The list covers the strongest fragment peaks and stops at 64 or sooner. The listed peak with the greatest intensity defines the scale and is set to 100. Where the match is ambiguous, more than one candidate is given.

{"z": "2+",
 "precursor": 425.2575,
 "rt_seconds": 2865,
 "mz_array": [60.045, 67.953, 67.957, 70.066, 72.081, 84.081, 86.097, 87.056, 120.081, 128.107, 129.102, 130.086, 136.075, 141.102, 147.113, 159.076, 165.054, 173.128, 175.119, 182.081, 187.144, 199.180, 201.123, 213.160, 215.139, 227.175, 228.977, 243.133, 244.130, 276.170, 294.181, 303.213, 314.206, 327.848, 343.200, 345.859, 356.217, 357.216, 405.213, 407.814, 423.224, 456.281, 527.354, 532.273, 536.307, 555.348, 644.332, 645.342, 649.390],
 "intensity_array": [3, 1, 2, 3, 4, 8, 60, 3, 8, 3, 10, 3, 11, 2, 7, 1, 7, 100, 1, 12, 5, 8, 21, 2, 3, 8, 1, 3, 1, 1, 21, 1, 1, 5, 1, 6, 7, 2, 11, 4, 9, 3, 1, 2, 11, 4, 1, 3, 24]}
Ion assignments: 147.11 = y1 | 294.18 = y2 | 423.22 = y3 | 536.31 = y4 | 649.39 = y5 | 201.12 = b2 | 314.21 = b3 | 129.10 = y1-H2O | 130.09 = y1-NH3 | 276.17 = y2-H2O | 405.21 = y3-H2O | 60.05 = a1 | 173.13 = a2 | 199.18 = II-CO internal | 215.14 = IE-CO internal | 227.18 = II internal | 243.13 = IE internal | 356.22 = IIE internal | 84.08 = Imm-K-NH3 | 86.10 = Imm-L/I | 120.08 = Imm-F
Putative IDs:
#1 SIIIEFK | 0.95
Modified residues: none; Matched intensity: 77%; Backbone bonds with an ion: 5 of 6; Source protein: RNA-binding protein NAB6 (NAB6, Q03735); Taxon: Saccharomyces cerevisiae; Measured neutral mass: 848.500 Da; Residues whose order the peaks leave open: S1-I2

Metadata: Taxon: Saccharomyces cerevisiae. Experimental condition: strain: BY4741; material: cells; genotype: MAK3-protein A tagged; treatment: bait Mak3p (NatC); extract: IgG affinity purification of translating ribosomes (sel-TRAP). Protein cleavage by trypsin. MS/MS on Q Exactive, fragmentation by HCD.